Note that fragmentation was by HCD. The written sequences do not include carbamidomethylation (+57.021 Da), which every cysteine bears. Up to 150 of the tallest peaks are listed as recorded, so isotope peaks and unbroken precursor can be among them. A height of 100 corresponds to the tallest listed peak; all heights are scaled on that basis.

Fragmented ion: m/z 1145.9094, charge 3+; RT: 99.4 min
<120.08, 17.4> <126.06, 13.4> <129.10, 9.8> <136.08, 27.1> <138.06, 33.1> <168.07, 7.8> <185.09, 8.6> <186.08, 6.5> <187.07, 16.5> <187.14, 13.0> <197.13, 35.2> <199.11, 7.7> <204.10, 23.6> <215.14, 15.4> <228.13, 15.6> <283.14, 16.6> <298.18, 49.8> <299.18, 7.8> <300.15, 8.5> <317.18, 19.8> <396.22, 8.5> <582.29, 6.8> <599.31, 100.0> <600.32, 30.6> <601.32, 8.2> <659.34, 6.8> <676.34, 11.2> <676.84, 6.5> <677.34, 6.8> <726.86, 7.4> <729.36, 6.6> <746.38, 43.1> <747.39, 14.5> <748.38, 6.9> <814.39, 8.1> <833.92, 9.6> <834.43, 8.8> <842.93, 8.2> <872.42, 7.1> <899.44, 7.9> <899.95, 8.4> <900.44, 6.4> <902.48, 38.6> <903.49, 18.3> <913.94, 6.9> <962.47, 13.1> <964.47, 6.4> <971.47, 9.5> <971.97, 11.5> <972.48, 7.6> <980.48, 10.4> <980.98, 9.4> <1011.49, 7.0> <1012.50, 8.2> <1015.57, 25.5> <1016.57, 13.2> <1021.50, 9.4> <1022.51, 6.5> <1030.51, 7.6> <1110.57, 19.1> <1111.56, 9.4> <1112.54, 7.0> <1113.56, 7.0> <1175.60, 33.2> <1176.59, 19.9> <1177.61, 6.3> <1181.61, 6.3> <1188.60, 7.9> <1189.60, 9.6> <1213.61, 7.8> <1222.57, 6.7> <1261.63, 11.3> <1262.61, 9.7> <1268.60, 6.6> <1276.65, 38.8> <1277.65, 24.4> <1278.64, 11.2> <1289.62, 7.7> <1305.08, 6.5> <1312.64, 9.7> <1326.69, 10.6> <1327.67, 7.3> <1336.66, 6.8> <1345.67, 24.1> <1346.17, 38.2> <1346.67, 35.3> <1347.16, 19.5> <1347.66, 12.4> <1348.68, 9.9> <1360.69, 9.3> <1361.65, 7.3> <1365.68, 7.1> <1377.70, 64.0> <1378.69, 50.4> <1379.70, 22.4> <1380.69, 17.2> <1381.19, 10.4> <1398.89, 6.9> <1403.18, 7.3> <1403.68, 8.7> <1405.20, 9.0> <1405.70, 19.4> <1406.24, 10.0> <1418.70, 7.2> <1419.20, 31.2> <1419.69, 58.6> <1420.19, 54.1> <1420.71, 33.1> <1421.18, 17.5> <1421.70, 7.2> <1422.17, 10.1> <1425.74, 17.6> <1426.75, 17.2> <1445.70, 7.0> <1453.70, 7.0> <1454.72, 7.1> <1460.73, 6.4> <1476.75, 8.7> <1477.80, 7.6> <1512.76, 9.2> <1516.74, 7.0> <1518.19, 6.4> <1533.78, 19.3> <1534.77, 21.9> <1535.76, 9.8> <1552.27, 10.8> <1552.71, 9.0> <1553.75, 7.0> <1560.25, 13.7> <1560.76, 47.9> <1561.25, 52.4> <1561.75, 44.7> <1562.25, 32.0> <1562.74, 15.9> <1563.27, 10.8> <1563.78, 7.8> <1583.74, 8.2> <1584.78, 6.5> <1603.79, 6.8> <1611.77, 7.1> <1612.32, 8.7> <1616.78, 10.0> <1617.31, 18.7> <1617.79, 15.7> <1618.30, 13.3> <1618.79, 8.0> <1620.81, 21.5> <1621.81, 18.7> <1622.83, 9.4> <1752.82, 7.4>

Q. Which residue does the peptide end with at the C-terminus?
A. Alanine (A)

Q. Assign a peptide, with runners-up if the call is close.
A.
1. LTTPTYGDLNHLVSATMSGVTTCLRFPGQLNA	99%

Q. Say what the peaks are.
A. 599.31: y6, 1377.70: y12, 1419.69: b26^2+ iso1, 1420.19: b26^2+ iso2, 1561.25: y29^2+ iso1, 1378.69: y12 iso1, 298.18: b3-18, 1560.76: y29^2+, 1561.75: y29^2+ iso2, 746.38: y7, 1276.65: y11, 902.48: y8, 1346.17: b25^2+ iso1, 1346.67: b25^2+ iso2, 197.13: b2-18, 1175.60: y10, 1562.25: y29^2+ iso3, 1419.20: b26^2+, 600.32: y6 iso1, 136.08: imm(Y), 1015.57: y9, 1277.65: y11 iso1, 1345.67: b25^2+, 204.10: y2, 1379.70: y12 iso2, 1534.77: y14 iso1, 1620.81: y15, 317.18: y3, 1533.78: y14, 1621.81: y15 iso1, 903.49: y8 iso1, 1425.74: b13, 120.08: imm(F), 1426.75: b13 iso1, 283.14: internal-PGQ, 187.07: y2-17, 228.13: internal-LN, 215.14: b2, 747.39: y7 iso1, 1560.25: b29^2+, 1016.57: y9 iso1, 962.47: b9, 187.14: a2, 971.97: b19-18^2+ iso1, 980.48: b19^2+, 1616.78: b30^2+, 833.92: b16-18^2+, 971.47: b19-18^2+, 1021.50: b20-17^2+, 980.98: b19^2+ iso1, 1512.76: b14, 834.43: b16-18^2+ iso1, 1476.75: y13, 396.22: internal-PGQL, 300.15: y3-17, 899.95: b17-18^2+ iso1, 842.93: b16^2+, 601.32: y6 iso2, 899.44: b17-18^2+, 299.18: b3-18 iso1, 199.11: internal-TP, 972.48: b19-18^2+ iso2, 1516.74: y14-17, 748.38: b14-17^2+, 582.29: y6-17, 1603.79: y15-17, 659.34: b6-18, 1336.66: b25-18^2+, 729.36: y7-17

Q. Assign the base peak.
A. m/z: 599.31 | Ion: y6 | Description: the last 6 residues (PGQLNA), charge 1+

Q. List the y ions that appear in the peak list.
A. y2, y3, y6, y7, y8, y9, y10, y11, y12, y13, y14, y15 and y29.

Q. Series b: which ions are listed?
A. b2, b9, b13, b14, b16, b19, b25, b26, b29 and b30.

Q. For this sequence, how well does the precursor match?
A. We calculate m/z 1145.9060, so the error is +2.9 ppm.